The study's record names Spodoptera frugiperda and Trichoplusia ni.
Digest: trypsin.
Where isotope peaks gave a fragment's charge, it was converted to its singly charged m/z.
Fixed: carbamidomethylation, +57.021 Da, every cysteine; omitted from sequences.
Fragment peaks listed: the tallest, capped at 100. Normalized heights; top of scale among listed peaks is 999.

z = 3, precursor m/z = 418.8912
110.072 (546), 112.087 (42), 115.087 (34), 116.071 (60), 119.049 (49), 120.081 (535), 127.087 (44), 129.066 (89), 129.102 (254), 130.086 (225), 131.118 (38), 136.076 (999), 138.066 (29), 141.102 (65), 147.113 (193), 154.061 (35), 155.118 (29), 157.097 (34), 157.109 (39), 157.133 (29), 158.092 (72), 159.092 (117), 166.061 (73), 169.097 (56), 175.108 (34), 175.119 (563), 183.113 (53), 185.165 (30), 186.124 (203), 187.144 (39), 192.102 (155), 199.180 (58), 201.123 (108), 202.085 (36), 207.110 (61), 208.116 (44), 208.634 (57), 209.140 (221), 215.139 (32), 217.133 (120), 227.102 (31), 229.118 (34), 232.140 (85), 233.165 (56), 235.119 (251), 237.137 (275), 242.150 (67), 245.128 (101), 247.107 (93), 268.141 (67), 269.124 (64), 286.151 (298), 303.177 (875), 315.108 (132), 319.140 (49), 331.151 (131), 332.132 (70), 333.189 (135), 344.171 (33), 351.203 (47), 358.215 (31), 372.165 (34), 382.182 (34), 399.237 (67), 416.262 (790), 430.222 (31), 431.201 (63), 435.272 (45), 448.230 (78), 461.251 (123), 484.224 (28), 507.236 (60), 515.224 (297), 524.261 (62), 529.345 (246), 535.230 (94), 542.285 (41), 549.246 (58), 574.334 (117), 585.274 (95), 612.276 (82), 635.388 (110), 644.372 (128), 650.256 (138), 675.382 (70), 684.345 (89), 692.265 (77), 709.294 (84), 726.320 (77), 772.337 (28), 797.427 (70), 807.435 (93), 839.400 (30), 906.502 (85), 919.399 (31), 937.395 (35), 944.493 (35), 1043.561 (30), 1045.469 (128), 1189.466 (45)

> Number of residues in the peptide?
Peptide length = 10 residues.

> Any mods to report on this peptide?
No.

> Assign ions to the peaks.
110.07 imm. H, 112.09 imm. R-NH3, 136.08 imm. Y, 157.11 y1-H2O, 158.09 y1-NH3, 175.12 y1, 201.12 internal DL-CO, 208.63 y3²⁺, 229.12 internal DL, 235.12 internal PH, 242.15 internal LQ, 286.15 y2-NH3, 303.18 y2, 331.15 b3-H2O, 332.13 b3-NH3, 399.24 y3-NH3, 416.26 y3, 430.22 b4-H2O, 431.20 b4-NH3, 448.23 b4, 515.22 internal HVYD, 529.35 y4, 612.28 internal PHVYD, 644.37 y5, 709.29 b6-NH3, 726.32 b6, 807.44 y6, 839.40 b7, 906.50 y7, 1043.56 y8

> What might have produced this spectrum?
NPHVYDLLQR
Assignment confidence: 0.99

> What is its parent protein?
Beta-hexosaminidase (fdl, B1P868, Spodoptera frugiperda), residues 385 to 394 (not unique: other genes encoding it, 1).

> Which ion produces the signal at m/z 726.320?
mz=726.320; ion=b6; description=the first 6 residues (NPHVYD), charge 1+

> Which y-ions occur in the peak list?
y1, y2, y3, y4, y5, y6, y7 and y8.

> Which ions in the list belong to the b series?
b4, b6 and b7.